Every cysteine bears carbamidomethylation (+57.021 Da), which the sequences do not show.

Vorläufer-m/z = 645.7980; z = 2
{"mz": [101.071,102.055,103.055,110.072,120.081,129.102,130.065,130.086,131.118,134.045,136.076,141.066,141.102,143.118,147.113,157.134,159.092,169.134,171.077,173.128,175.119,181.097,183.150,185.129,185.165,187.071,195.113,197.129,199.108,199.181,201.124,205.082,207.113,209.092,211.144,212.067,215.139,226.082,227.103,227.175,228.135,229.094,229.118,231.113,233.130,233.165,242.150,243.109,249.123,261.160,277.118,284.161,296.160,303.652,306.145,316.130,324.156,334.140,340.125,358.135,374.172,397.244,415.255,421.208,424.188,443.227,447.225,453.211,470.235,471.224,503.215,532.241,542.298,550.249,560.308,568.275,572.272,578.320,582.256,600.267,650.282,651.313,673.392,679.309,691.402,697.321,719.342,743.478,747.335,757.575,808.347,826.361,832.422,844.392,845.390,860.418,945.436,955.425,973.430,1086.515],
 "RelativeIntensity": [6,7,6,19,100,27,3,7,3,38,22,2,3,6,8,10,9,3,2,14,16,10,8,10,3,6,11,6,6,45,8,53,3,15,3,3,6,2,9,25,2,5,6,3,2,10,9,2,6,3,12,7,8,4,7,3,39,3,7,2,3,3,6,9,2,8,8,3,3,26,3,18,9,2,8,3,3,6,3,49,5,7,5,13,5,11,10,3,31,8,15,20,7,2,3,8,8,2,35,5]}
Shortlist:
1) EPPPEFEFIAD | 0.99
PTMs: none; Molecular formula: C61H83N11O20; Monoisotopic mass: 1289.5816 Da; Bonds covered: 9 of 10; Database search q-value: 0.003; Observed mass: 1289.581 Da; Order not fixed by the main ion series: E1-P2
Fragment matches: 102.055 a1, 120.081 immonium F, 134.045 y1, 157.134 IA-CO internal, 185.129 IA internal, 187.071 y2-H2O, 195.113 PP internal, 199.108 a2, 205.082 y2, 209.092 b2-H2O, 227.103 b2, 233.165 FI-CO internal, 249.123 EF-CO internal, 261.160 FI internal, 277.118 EF internal, 296.160 a3, 306.145 b3-H2O, 324.156 b3, 374.172 PEF internal, 421.208 b4, 424.188 FEF internal, 447.225 y4-H2O, 471.224 PPEF internal, 503.215 PEFE internal, 532.241 b5-H2O, 550.249 b5, 568.275 PPPEF internal, 600.267 PPEFE internal, 650.282 PEFEF internal, 679.309 b6-H2O, 697.321 b6, 747.335 PPEFEF internal, 808.347 b7-H2O, 826.361 b7, 945.436 a8, 955.425 b8-H2O, 973.430 b8, 1086.515 b9

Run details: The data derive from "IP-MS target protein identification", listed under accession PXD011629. Experimental condition: material: SDS-PAGE gel band of immunoprecipitate; treatment: immunoprecipitation with monoclonal antibody; extract: antibody pull-down, in-gel digest. The peptides result from digestion with trypsin. Fragmentation was done with HCD.